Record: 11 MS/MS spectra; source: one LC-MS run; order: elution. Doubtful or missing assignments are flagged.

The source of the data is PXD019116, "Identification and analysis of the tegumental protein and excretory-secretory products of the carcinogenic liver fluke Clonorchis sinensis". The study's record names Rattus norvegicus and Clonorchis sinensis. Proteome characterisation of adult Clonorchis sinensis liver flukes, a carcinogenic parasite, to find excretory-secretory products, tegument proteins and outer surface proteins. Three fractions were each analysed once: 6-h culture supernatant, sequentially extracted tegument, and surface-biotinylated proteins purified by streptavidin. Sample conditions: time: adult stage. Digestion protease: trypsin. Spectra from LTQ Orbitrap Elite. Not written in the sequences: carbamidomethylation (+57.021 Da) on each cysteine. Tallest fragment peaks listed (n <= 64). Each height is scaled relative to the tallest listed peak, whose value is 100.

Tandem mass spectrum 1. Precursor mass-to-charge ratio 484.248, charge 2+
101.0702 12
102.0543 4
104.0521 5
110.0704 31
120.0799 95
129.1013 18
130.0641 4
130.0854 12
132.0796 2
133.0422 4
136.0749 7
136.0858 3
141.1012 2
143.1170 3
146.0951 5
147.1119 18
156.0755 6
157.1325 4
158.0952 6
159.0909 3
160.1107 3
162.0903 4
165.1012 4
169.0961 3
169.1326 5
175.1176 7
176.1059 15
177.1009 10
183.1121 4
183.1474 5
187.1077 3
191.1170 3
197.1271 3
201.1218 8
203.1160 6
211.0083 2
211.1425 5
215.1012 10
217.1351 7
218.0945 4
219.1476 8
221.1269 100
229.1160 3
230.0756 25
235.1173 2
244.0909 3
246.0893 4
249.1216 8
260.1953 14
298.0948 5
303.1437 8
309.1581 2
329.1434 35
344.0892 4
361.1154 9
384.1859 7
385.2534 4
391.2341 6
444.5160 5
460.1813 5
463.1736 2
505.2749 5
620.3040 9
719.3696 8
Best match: TFVDNMLK (prob. 99%)
Calculated monoisotopic mass: 966.4845 Da | From protein: Sarcoplasmic calcium-binding protein (CLF_100949, H2KNY0)
Assigned peaks:
immonium M: 104.0521
immonium F: 120.0799
y1-H2O: 129.1013
y1-NH3: 130.0854
y1: 147.1119
internal VD-CO: 187.1077
internal VD: 215.1012
internal NM-CO: 218.0945
a2: 221.1269
internal DN: 230.0756
internal NM: 246.0893
b2: 249.1216
y2: 260.1953
internal VDN: 329.1434
internal DNM: 361.1154
y3: 391.2341
internal VDNM: 460.1813
y4: 505.2749
y5: 620.3040
y6: 719.3696

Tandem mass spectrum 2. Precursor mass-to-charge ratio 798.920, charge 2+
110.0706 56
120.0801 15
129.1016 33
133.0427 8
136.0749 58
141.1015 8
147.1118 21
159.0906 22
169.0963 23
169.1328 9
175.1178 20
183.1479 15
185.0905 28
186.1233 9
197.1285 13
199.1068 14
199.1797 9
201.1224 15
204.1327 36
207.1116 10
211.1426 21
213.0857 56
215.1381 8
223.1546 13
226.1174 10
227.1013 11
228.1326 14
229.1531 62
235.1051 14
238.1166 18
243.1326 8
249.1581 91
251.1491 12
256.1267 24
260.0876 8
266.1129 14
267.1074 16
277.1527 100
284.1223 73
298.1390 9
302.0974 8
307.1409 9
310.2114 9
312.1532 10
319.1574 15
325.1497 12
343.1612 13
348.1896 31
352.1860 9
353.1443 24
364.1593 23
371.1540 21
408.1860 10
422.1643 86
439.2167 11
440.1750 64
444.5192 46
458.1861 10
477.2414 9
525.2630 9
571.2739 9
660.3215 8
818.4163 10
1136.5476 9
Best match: IYALPEHLNNLN[Deamidated]GK (prob. 99%)
Calculated monoisotopic mass: 1595.8308 Da | From protein: Plastin-2 (CSKR_110003, A0A8T1MQR3)
Assigned peaks:
immonium H: 110.0706
y1-H2O: 129.1016
immonium Y: 136.0749
y1: 147.1118
y2-H2O: 186.1233
y2: 204.1327
a2: 249.1581
b2: 277.1527
y3: 319.1574
internal NLN[Deamidated]: 343.1612
b3: 348.1896
internal PEH: 364.1593
internal LPEH: 477.2414
y6: 660.3215

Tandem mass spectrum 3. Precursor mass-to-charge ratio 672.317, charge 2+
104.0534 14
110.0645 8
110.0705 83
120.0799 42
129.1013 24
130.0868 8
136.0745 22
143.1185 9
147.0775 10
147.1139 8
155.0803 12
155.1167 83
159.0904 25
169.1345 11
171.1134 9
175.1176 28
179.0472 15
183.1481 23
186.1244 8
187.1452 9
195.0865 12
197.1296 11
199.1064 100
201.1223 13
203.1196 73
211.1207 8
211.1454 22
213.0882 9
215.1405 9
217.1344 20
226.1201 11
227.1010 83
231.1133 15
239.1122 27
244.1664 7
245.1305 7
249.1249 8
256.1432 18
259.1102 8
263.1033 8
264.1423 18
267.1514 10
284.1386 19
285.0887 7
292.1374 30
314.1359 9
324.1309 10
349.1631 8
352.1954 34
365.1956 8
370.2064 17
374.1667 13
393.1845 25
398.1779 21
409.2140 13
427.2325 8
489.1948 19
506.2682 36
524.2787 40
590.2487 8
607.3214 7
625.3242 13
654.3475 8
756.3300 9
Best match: VMPEFDTPGHTL (prob. 85%) or none of these (prob. 15%)
Calculated monoisotopic mass: 1342.6227 Da
Assigned peaks:
immonium M: 104.0534
immonium H: 110.0705
immonium F: 120.0799
a2: 203.1196
y2-H2O: 215.1405
b2: 231.1133
internal PGH: 292.1374
y3-H2O: 352.1954
y3: 370.2064
internal PEF: 374.1667
internal TPGH: 393.1845
y4-H2O: 409.2140
y4: 427.2325
internal PEFD: 489.1948
y5-H2O: 506.2682
y5: 524.2787
y6-H2O: 607.3214
y6: 625.3242

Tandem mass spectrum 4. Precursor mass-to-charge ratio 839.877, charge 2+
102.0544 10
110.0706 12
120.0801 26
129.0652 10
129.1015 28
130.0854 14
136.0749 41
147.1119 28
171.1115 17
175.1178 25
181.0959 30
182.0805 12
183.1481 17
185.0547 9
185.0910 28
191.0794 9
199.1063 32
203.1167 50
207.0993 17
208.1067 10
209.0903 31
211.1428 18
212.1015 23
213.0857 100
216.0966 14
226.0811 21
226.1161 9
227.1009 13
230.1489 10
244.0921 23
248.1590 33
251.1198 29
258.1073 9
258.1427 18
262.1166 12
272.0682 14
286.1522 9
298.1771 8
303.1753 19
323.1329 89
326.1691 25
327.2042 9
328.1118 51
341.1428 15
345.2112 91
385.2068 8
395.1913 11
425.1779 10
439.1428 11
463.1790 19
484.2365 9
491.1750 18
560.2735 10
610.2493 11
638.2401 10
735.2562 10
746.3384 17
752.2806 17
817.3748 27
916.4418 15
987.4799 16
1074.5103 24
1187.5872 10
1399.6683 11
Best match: EPNEPDDYFNIPTK (prob. 70%) or none of these (prob. 30%)
Assigned peaks:
a1: 102.0544
immonium F: 120.0801
y1-H2O: 129.1015
y1-NH3: 130.0854
immonium Y: 136.0749
y1: 147.1119
a2: 199.1063
b2-H2O: 209.0903
b2: 227.1009
y2-H2O: 230.1489
y2: 248.1590
b3-H2O: 323.1329
y3-H2O: 327.2042
internal PDD: 328.1118
b3: 341.1428
y3: 345.2112
internal YFN: 425.1779
internal PDDY: 491.1750
internal PDDYF: 638.2401
internal PDDYFN: 752.2806

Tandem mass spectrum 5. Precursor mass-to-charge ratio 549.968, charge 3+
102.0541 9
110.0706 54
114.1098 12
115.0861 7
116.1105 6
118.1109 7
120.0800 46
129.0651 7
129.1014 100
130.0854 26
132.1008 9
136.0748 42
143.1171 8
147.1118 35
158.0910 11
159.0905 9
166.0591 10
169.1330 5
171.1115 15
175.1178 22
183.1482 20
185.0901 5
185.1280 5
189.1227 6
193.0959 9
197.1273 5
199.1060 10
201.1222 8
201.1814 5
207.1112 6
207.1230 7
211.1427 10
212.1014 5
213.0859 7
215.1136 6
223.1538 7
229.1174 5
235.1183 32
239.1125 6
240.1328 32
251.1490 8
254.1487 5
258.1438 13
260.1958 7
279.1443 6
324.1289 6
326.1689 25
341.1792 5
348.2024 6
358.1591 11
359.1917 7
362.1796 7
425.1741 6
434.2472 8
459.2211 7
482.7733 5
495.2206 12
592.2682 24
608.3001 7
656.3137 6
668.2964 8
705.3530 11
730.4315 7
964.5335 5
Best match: EKTPLDPHLEDLIK (prob. 99%)
Calculated monoisotopic mass: 1646.8879 Da | From protein: Endophilin-B1 (CSKR_103167, A0A3R7CWF3)
Assigned peaks:
a1: 102.0541
immonium H: 110.0706
y1-H2O: 129.1014
y1-NH3: 130.0854
y1: 147.1118
b2-H2O: 240.1328
b2: 258.1438
y2: 260.1958
internal PLD: 326.1689
b3-H2O: 341.1792
internal PHL: 348.2024
internal LED: 358.1591
b3: 359.1917
y7^2: 434.2472
y8^2: 482.7733
internal HLED: 495.2206
internal PHLED: 592.2682
internal PHLEDL: 705.3530
y6: 730.4315
y8: 964.5335

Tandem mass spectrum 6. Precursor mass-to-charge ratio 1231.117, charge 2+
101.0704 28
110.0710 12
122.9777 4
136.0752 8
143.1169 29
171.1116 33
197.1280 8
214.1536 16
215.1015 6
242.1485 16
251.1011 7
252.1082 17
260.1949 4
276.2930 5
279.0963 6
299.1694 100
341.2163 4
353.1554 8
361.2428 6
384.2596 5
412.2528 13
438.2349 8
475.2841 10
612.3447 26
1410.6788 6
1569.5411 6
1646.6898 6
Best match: GIQLVDYGSTGSSNLEEVHNTLK (prob. 90%)
Calculated monoisotopic mass: 2460.2132 Da | From protein: Formiminoglutamase (CLF_106198, G7YES7)
Assigned peaks:
immonium Q: 101.0704
immonium H: 110.0710
immonium Y: 136.0752
a2: 143.1169
b2: 171.1116
internal IQ-CO: 214.1536
internal VD: 215.1015
internal IQ: 242.1485
internal DY-CO: 251.1011
internal HN: 252.1082
y2: 260.1949
internal DY: 279.0963
b3: 299.1694
internal QLV: 341.2163
internal HNT: 353.1554
y3: 361.2428
a4: 384.2596
b4: 412.2528
y4: 475.2841
y5: 612.3447
y13-NH3: 1410.6788

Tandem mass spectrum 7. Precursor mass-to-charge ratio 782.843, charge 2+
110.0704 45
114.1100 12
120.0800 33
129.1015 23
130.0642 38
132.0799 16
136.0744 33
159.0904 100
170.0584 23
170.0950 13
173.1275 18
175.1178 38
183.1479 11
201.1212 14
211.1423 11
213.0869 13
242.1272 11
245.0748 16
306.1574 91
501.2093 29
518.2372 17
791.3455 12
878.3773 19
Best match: WTGDNLSSWPDMR (prob. 90%)
Calculated monoisotopic mass: 1563.6776 Da
Assigned peaks:
immonium W: 159.0904
internal LS-CO: 173.1275
y1: 175.1178
internal LS: 201.1212
internal PD: 213.0869
y2: 306.1574
y4-NH3: 501.2093
y4: 518.2372
y6: 791.3455
y7: 878.3773

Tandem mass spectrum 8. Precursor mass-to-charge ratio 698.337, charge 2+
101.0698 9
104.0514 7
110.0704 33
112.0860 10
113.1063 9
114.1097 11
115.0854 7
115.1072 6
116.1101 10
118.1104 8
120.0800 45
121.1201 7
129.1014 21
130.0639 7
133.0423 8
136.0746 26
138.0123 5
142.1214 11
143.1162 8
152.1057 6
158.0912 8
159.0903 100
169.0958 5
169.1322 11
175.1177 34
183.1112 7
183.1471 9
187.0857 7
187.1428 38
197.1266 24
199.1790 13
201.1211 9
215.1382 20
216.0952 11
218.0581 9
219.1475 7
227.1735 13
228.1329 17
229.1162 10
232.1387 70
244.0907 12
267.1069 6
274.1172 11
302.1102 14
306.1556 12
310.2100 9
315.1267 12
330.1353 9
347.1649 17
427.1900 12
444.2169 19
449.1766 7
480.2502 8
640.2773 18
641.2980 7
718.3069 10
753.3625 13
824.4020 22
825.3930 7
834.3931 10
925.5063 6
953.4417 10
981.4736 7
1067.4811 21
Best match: IDWFVQYPN[Deamidated]GR (prob. 99%)
Calculated monoisotopic mass: 1394.6619 Da
Assigned peaks:
immonium Q: 101.0698
immonium R-NH3: 112.0860
immonium F: 120.0800
immonium Y: 136.0746
y1-NH3: 158.0912
immonium W: 159.0903
y1: 175.1177
a2: 201.1211
b2: 229.1162
y2: 232.1387
y3-NH3: 330.1353
y3: 347.1649
y4-NH3: 427.1900
y4: 444.2169
internal DWF: 449.1766
y6-NH3: 718.3069
y8: 981.4736

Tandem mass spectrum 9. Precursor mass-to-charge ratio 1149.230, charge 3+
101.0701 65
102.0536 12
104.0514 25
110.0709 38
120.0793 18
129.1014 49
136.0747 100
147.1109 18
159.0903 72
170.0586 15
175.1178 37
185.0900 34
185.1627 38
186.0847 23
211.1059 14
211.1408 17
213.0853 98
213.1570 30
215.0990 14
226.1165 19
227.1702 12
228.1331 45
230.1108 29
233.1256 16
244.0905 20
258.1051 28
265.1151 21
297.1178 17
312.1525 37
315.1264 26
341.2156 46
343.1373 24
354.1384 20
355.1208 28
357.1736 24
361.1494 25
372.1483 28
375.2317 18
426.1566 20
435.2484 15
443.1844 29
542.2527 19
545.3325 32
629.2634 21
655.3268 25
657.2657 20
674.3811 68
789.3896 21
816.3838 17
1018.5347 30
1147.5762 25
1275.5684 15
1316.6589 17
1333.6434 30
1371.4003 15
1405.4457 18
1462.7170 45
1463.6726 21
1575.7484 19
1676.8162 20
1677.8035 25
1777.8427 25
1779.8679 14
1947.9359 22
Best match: IVQENAWPDVTDEGLTTIEWETKDEAVTVR as its M+1 isotope (prob. 90%)
Calculated monoisotopic mass: 3443.6733 Da
Assigned peaks:
immonium Q: 101.0701
immonium E: 102.0536
immonium W: 159.0903
y1: 175.1178
a2: 185.1627
b2: 213.1570
internal ENA-H2O: 297.1178
internal PDV: 312.1525
internal ENA: 315.1264
b3: 341.2156
internal QEN-H2O: 354.1384
internal VQE: 357.1736
internal QEN: 372.1483
y3: 375.2317
internal QENA: 443.1844
y5: 545.3325
b6: 655.3268
internal PDVTDE: 657.2657
y6: 674.3811
y7: 789.3896
y9: 1018.5347
y10: 1147.5762
y11-NH3: 1316.6589
y11: 1333.6434
y12: 1462.7170
y14: 1676.8162
y15: 1777.8427

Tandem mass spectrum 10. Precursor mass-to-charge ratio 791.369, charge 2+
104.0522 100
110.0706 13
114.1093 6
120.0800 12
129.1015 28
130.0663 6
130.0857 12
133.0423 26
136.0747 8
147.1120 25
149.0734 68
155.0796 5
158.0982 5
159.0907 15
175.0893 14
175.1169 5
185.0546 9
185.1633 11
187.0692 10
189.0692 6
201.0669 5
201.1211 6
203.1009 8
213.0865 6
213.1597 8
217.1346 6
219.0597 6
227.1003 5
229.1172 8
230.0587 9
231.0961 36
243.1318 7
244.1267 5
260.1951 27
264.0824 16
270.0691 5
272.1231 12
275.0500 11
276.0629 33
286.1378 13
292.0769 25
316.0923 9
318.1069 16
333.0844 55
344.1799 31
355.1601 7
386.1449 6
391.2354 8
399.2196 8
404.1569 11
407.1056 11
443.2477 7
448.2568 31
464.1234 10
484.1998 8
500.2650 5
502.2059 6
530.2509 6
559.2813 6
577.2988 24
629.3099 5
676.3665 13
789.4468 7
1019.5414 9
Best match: MCDGVTELVEGMLK (prob. 99%)
Calculated monoisotopic mass: 1580.7248 Da
Assigned peaks:
immonium M: 104.0522
y1-H2O: 129.1015
y1-NH3: 130.0857
immonium C(cam): 133.0423
y1: 147.1120
y2: 260.1951
a2: 264.0824
internal DGV: 272.1231
internal VEG: 286.1378
b2: 292.0769
internal CDG: 333.0844
internal TEL: 344.1799
y3: 391.2354
internal LVEG: 399.2196
b3: 407.1056
internal VTEL: 443.2477
y4: 448.2568
b4: 464.1234
y5: 577.2988
y6: 676.3665
y7: 789.4468
y9: 1019.5414

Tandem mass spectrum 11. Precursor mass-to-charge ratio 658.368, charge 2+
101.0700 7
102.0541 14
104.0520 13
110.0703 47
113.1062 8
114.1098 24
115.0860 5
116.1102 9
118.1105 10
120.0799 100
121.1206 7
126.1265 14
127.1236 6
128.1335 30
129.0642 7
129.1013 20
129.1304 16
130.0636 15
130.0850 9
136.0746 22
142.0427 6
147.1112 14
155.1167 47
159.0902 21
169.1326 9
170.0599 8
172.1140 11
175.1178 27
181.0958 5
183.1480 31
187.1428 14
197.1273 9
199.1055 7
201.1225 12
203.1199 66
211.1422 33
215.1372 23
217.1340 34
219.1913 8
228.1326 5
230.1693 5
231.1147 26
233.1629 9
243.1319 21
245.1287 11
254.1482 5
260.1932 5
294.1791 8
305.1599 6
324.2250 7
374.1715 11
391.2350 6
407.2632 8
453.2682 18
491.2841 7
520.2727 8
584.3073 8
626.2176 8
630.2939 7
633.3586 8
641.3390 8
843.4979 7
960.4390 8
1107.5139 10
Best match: VMIEPIIEMLK (prob. 95%)
Calculated monoisotopic mass: 1314.7291 Da | From protein: Tropomodulin (CLF_105755, G7YE54)
Assigned peaks:
immonium E: 102.0541
immonium M: 104.0520
y1-H2O: 129.1013
y1-NH3: 130.0850
y1: 147.1112
a2: 203.1199
b2: 231.1147
y2: 260.1932
y3: 391.2350
y4: 520.2727
y5: 633.3586
y7: 843.4979